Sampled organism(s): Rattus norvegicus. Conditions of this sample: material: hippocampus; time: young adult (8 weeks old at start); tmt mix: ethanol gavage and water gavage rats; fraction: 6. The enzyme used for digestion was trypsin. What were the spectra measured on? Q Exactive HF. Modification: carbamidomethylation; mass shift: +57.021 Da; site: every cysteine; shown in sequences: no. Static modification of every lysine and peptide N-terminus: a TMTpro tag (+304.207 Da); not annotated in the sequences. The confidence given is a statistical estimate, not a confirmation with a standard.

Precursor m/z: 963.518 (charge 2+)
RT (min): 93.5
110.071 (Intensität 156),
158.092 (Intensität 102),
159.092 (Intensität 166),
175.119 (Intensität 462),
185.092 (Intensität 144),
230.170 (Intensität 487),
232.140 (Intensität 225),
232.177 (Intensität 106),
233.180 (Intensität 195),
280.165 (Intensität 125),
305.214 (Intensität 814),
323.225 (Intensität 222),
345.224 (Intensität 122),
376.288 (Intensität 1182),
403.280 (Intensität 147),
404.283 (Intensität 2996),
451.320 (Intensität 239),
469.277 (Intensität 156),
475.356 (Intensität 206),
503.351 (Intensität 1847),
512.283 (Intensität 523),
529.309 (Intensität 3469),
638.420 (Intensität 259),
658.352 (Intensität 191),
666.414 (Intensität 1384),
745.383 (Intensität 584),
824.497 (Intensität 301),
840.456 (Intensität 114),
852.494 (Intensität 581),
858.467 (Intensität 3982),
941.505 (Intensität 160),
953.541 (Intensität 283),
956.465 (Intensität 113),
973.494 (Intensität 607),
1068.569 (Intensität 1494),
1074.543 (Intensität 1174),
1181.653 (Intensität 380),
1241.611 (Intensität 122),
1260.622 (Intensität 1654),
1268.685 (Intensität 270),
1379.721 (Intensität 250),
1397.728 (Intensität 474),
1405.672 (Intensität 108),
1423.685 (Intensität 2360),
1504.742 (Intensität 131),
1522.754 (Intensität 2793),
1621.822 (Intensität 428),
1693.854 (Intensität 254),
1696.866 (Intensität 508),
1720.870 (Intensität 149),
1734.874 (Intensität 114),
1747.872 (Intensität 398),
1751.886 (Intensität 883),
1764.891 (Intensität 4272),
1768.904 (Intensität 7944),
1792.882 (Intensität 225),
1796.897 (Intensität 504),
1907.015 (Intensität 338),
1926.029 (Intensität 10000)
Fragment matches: y1 at 175.119, y2 at 232.140, y3 at 345.224, y5 at 529.309, y6 at 658.352, y7 at 745.383, y8 at 858.467, y9 at 973.494, y10 at 1074.543, y11 at 1260.622, y12 at 1423.685, y13 at 1522.754, b1 at 404.283, b2 at 503.351, b3 at 666.414, b4 at 852.494, b5 at 953.541, b6 at 1068.569, b7 at 1181.653, b8 at 1268.685, b9 at 1397.728, y1-NH3 at 158.092, y5-NH3 at 512.283, y8-H2O at 840.456, y9-NH3 at 956.465, y12-H2O at 1405.672, y13-H2O at 1504.742, b9-H2O at 1379.721, a1 at 376.288, a2 at 475.356, a3 at 638.420, a4 at 824.497, parent at 1926.029, internal-PS at 185.092, imm W at 159.092, intact tag at 305.214
Peptide candidates:
#1 VVYWTDISEPSIGR (99%)
Modifications: only the fixed ones
Monoisotopic mass: 1925.0219 Da
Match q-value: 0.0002
Neutral mass: 1925.021 Da